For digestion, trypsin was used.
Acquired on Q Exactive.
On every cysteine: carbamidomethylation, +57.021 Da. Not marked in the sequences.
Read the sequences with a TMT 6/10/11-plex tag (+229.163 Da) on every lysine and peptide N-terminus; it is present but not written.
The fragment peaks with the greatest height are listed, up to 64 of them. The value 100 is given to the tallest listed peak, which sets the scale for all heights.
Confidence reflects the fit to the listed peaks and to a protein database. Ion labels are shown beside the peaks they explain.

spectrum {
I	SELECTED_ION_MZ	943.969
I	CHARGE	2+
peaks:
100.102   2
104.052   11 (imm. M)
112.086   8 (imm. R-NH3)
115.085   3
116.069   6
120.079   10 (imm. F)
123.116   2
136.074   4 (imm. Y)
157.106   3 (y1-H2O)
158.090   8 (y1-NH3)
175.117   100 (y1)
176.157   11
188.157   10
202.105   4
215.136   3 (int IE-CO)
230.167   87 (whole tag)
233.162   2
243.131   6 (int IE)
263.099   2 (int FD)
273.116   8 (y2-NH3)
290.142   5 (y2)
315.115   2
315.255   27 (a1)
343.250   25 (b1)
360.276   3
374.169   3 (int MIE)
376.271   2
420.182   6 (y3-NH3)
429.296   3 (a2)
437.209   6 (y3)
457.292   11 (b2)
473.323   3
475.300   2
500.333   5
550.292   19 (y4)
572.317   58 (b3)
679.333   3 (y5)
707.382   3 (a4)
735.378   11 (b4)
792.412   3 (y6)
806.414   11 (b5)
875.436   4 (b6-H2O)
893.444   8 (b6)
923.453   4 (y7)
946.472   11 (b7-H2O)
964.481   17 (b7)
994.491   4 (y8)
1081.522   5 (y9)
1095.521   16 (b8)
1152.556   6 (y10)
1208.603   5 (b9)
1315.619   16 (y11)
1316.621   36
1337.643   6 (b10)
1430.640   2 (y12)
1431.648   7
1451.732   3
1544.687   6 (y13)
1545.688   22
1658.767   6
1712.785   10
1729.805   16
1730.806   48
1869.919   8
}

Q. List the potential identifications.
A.
* INDYASAMIEIFDR (prob. 90%)

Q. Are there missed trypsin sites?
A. Missed sites: 0.

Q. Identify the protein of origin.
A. EF-hand domain-containing protein (NEMVEDRAFT_v1g236565, A7RRJ5), residues 153 to 166.

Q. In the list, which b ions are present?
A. b1, b2, b3, b4, b5, b6, b7, b8, b9 and b10.